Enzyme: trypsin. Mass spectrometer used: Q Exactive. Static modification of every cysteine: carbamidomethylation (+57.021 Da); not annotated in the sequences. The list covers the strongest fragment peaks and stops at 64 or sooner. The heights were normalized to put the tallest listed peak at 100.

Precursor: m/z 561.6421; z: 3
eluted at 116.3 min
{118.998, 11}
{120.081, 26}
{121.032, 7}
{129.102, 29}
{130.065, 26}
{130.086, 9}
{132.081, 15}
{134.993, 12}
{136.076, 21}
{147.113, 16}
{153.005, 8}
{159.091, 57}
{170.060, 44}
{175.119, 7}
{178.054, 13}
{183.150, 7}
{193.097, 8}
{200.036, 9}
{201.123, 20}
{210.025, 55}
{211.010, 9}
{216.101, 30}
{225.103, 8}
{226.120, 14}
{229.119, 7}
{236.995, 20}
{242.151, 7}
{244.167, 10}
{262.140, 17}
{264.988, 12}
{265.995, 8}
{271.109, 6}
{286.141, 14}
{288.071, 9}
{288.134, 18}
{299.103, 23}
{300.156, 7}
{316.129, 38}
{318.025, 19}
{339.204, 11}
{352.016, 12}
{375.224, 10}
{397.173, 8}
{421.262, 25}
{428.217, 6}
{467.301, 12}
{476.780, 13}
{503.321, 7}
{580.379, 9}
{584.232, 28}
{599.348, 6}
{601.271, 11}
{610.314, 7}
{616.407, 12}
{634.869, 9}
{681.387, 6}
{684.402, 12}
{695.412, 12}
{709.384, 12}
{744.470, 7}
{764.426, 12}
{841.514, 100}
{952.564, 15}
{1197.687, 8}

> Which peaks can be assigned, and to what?
129.102 y1-18
130.086 y1-17
147.113 y1
159.091 immonium W
262.140 y2
286.141 int VAD
288.134 a2
300.156 int EVA
316.129 b2
339.204 int LQP
375.224 y3
421.262 y7(2+)
428.217 int ADLQ
467.301 int PQLK
476.780 y8-17(2+)
503.321 y4
599.348 y10(2+)
601.271 b5
616.407 y5
634.869 y11(2+)
684.402 y12(2+)
695.412 int PQLKID
744.470 y6
841.514 y7
952.564 y8-17
1197.687 y10

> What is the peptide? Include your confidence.
WEVADLQPQLKIDK
Match confidence: 99%

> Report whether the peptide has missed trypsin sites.
The count is 1, after K11.

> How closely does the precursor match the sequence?
Computed m/z 561.6419, giving +0.3 ppm error.